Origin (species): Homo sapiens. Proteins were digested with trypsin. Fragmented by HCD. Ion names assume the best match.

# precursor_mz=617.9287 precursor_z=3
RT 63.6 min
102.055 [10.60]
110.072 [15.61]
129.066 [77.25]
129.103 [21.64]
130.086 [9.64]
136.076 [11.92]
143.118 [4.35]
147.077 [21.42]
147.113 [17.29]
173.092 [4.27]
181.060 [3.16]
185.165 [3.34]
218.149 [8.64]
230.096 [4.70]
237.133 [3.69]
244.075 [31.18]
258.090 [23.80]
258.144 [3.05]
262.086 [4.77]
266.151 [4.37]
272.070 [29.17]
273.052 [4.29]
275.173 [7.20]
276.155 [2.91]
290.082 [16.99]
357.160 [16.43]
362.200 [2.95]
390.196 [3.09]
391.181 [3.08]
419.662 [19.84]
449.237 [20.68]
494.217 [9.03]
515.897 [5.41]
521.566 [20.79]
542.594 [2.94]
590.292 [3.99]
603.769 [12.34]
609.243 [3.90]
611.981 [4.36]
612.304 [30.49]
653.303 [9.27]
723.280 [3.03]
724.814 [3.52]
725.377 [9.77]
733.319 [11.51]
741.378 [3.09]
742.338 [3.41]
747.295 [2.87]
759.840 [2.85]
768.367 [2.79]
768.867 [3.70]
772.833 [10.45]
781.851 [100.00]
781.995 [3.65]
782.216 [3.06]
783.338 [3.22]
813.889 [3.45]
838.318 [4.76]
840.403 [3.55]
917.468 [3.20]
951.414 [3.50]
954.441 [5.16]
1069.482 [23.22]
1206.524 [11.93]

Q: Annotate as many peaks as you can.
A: 147.11 y1+; 218.15 y2+; 275.17 y3+; 362.20 y4+; 449.24 y5+; 612.30 y6+; 725.38 y7+; 840.40 y8+; 954.44 y9+; 1069.48 y10+; 1206.52 y11+; 603.77 y11++; 653.30 y12++; 733.32 y13++; 781.85 y14++; 521.57 y14+++; 290.08 b2+; 129.10 y1-H2O+; 130.09 y1-NH3+; 258.14 y3-NH3+; 173.09 y4-NH3++; 724.81 y13-NH3++; 772.83 y14-H2O++; 272.07 b2-H2O+; 102.06 a1+; 262.09 a2+; 129.07 internal-GA; 230.10 internal-C[Carbamidomethyl]P-CO; 237.13 internal-VH; 258.09 internal-C[Carbamidomethyl]P; 357.16 internal-PC[Carbamidomethyl]V; 494.22 internal-PC[Carbamidomethyl]VH; 609.24 internal-PC[Carbamidomethyl]VHN[Deamidated]; 723.28 internal-PC[Carbamidomethyl]VHN[Deamidated]N; 110.07 Imm-H; 136.08 Imm-Y

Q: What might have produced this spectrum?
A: EC[Carbamidomethyl]PC[Carbamidomethyl]VHN[Deamidated]NDLYSSGAK (strong, 90%); alternatively EC[Carbamidomethyl]PC[Carbamidomethyl]VHNN[Deamidated]DLYSSGAK (very weak, 10%)
Positional isomers that this scan does not fully resolve.